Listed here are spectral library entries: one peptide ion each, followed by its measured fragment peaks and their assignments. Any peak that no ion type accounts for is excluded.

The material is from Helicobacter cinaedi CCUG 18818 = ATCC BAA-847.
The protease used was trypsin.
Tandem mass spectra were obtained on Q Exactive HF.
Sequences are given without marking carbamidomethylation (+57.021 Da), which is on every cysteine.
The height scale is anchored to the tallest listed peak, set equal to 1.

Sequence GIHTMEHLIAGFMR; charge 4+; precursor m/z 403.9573
m/z 110.072: 0.326 "imm. H"; m/z 120.081: 1.000 "imm. F"; m/z 158.093: 0.112 "y1-17"; m/z 175.119: 0.503 "y1"; m/z 289.131: 0.113 "y2-17"; m/z 306.159: 0.951 "y2";
m/z 453.229: 0.210 "y3"; m/z 460.228: 0.351 "b8(2+)"; m/z 510.250: 0.287 "y4"; m/z 581.287: 0.128 "y5"; m/z 669.306: 0.129 "b6"; m/z 806.356: 0.416 "b7"
Conf.: very high, 99%

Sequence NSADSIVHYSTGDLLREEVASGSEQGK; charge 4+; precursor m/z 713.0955
m/z 102.055: 0.151 "imm. E"; m/z 110.072: 0.484 "imm. H"; m/z 129.102: 0.696 "y1-18"; m/z 130.086: 0.301 "y1-17"; m/z 136.076: 0.144 "imm. Y"; m/z 147.113: 0.420 "y1";
m/z 174.087: 0.637 "a2"; m/z 184.072: 0.101 "b2-18"; m/z 185.165: 0.808 "int(IV-28)"; m/z 186.124: 0.101 "y2-18"; m/z 199.072: 0.153 "int(SE-18)"; m/z 202.082: 0.612 "b2";
m/z 204.134: 0.464 "y2"; m/z 213.160: 0.818 "int(IV)"; m/z 217.082: 0.119 "int(SE)"; m/z 237.134: 0.237 "int(VH)"; m/z 255.110: 0.104 "b3-18"; m/z 256.091: 0.241 "b3-17";
m/z 274.103: 0.195 "int(SAD)"; m/z 298.140: 0.160 "int(DSI-18)"; m/z 301.129: 0.208 "int(HY)"; m/z 314.183: 0.125 "y3-18"; m/z 315.166: 0.178 "y3-17"; m/z 316.152: 0.139 "int(DSI)";
m/z 332.193: 0.250 "y3"; m/z 461.236: 0.109 "y4"; m/z 548.263: 0.105 "y5"; m/z 605.290: 0.218 "y6"; m/z 692.320: 0.427 "y7"; m/z 721.682: 0.425 "y20(3+)";
m/z 751.898: 0.458 "y14(2+)"; m/z 754.702: 0.165 "y21(3+)"; m/z 763.360: 0.329 "y8"; m/z 821.408: 0.197 "y23(3+)"; m/z 859.754: 0.308 "y24(3+)"; m/z 888.443: 0.237 "y17(2+)";
m/z 912.441: 0.167 "y26(3+)"; m/z 923.451: 0.120 "y18-17(2+)"; m/z 931.960: 0.835 "y18(2+)"; m/z 1004.484: 0.220 "y19-18(2+)"; m/z 1013.491: 1.000 "y19(2+)"; m/z 1073.507: 0.161 "y20-17(2+)";
m/z 1082.017: 0.718 "y20(2+)"; m/z 1131.552: 0.220 "y21(2+)"; m/z 1214.549: 0.108 "b12-18"
Conf.: very high, 99%

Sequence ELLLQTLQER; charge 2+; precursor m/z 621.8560
m/z 101.071: 0.060 "imm. Q"; m/z 102.055: 0.052 "a1"; m/z 158.093: 0.033 "y1-17"; m/z 175.119: 0.269 "y1"; m/z 199.180: 0.243 "int(LL-28)"; m/z 212.102: 0.032 "int(QT-18)";
m/z 215.139: 0.664 "a2"; m/z 225.123: 0.164 "b2-18"; m/z 227.175: 0.115 "int(LL)"; m/z 230.114: 0.030 "int(QT)"; m/z 242.149: 0.081 "int(LQ)"; m/z 243.134: 0.678 "b2";
m/z 258.109: 0.049 "int(QE)"; m/z 287.136: 0.048 "y2-17"; m/z 304.162: 0.109 "y2"; m/z 325.189: 0.034 "int(LQT-18)"; m/z 338.207: 0.121 "b3-18"; m/z 343.198: 0.041 "int(LQT)";
m/z 356.218: 0.230 "b3"; m/z 371.193: 0.040 "int(LQE)"; m/z 378.702: 0.081 "y6-18(2+)"; m/z 415.193: 0.053 "y3-17"; m/z 432.221: 0.140 "y3"; m/z 545.306: 0.179 "y4";
m/z 646.352: 0.637 "y5"; m/z 756.401: 0.163 "y6-18"; m/z 757.386: 0.247 "y6-17"; m/z 774.411: 1.000 "y6"; m/z 869.488: 0.041 "y7-18"; m/z 870.467: 0.050 "y7-17";
m/z 887.495: 0.809 "y7"; m/z 1000.579: 0.388 "y8"
Conf.: very high, 99%

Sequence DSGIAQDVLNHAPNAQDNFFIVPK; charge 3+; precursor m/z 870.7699
m/z 110.072: 0.070 "imm. H"; m/z 120.081: 0.137 "imm. F"; m/z 129.102: 0.185 "y1-18"; m/z 130.086: 0.050 "y1-17"; m/z 143.118: 0.238 "int(GI-28)"; m/z 147.113: 0.142 "y1";
m/z 171.113: 0.051 "int(GI)"; m/z 175.071: 0.086 "a2"; m/z 185.056: 0.286 "b2-18"; m/z 200.103: 0.103 "int(AQ)"; m/z 203.066: 0.088 "b2"; m/z 209.103: 0.046 "int(HA)";
m/z 212.103: 0.044 "int(PN)"; m/z 226.154: 0.167 "y2-18"; m/z 242.077: 0.928 "b3-18"; m/z 242.149: 0.032 "int(GIA)"; m/z 244.093: 0.058 "int(QD)"; m/z 244.165: 1.000 "y2";
m/z 252.110: 0.056 "int(NH)"; m/z 258.145: 0.063 "int(SGI)"; m/z 260.087: 0.378 "b3"; m/z 261.158: 0.033 "int(FI)"; m/z 262.118: 0.041 "int(NF)"; m/z 283.139: 0.034 "int(APN)";
m/z 315.130: 0.136 "int(AQD)"; m/z 323.146: 0.059 "int(NHA)"; m/z 343.234: 0.230 "y3"; m/z 345.176: 0.374 "a4"; m/z 355.159: 0.032 "b4-18"; m/z 365.192: 0.049 "int(LNH)";
m/z 373.172: 0.225 "b4"; m/z 377.144: 0.047 "int(DNF)"; m/z 409.184: 0.034 "int(NFF)"; m/z 411.196: 0.041 "int(PNAQ)"; m/z 414.200: 0.039 "int(AQDV)"; m/z 416.212: 0.057 "a5";
m/z 426.196: 0.033 "b5-18"; m/z 444.209: 0.119 "b5"; m/z 456.317: 0.047 "y4"; m/z 524.210: 0.041 "int(DNFF)"; m/z 526.222: 0.039 "int(PNAQD)"; m/z 603.385: 0.049 "y5";
m/z 799.407: 0.035 "y14(2+)"; m/z 864.506: 0.057 "y7"; m/z 962.505: 0.036 "y17(2+)"; m/z 979.530: 0.055 "y8"; m/z 1107.577: 0.042 "y9"; m/z 1119.571: 0.100 "y20(2+)";
m/z 1178.608: 0.038 "y10"; m/z 1221.586: 0.036 "b12"; m/z 1389.713: 0.245 "y12"; m/z 1460.755: 0.066 "y13"
Conf.: very high, 99%

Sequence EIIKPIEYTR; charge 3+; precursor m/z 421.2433
m/z 102.055: 0.137 "a1"; m/z 129.114: 0.022 "imm. R"; m/z 136.076: 0.178 "imm. Y"; m/z 158.093: 0.047 "y1-17"; m/z 175.119: 0.306 "y1"; m/z 183.149: 0.354 "int(PI-28)";
m/z 211.144: 0.086 "int(PI)"; m/z 215.139: 0.264 "a2"; m/z 220.118: 0.028 "y3(2+)"; m/z 225.123: 0.044 "b2-18"; m/z 226.155: 0.058 "int(KP)"; m/z 237.124: 0.027 "int(YT-28)";
m/z 242.187: 0.106 "int(IK)"; m/z 243.134: 0.024 "b2"; m/z 247.108: 0.047 "int(YT-18)"; m/z 259.140: 0.105 "y2-17"; m/z 265.120: 0.053 "int(YT)"; m/z 276.167: 0.240 "y2";
m/z 338.209: 0.017 "b3-18"; m/z 339.242: 0.070 "int(IKP)"; m/z 340.188: 0.108 "int(PIE)"; m/z 380.702: 0.058 "y6-18(2+)"; m/z 389.708: 0.228 "y6(2+)"; m/z 439.230: 0.698 "y3";
m/z 444.750: 0.057 "y7-18(2+)"; m/z 453.755: 0.152 "y7(2+)"; m/z 466.301: 0.027 "b4-18"; m/z 468.281: 0.051 "int(KPIE)"; m/z 550.263: 0.202 "y4-18"; m/z 563.356: 0.171 "b5-18";
m/z 568.273: 0.587 "y4"; m/z 676.441: 0.121 "b6-18"; m/z 681.358: 0.207 "y5"; m/z 760.398: 0.139 "y6-18"; m/z 778.409: 1.000 "y6"; m/z 805.488: 0.017 "b7-18"
Conf.: very high, 99%